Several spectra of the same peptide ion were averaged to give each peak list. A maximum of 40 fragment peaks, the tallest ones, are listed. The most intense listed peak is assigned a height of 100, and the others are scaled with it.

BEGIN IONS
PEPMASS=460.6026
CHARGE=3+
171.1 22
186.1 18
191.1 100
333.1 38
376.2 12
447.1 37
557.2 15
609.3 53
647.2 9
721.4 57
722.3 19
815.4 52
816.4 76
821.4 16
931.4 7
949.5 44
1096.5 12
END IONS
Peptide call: IVAFEVKPYSVK - 90%
Formula: C67H106N14O17 | Share of listed intensity explained: 30% | Order taken from the database: I1-A3, E5-V6, K7-Y9, S10-K12
Fragment annotation: 333.1 y(3), 721.4 y(6), 722.3 y(6) 13C, 931.4 y(8)-H2O, 949.5 y(8), 1096.5 y(9)

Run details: This sample is of Zea mays origin. Fragmentation = HCD. The fragment scans are low resolution (about ±0.5 m/z).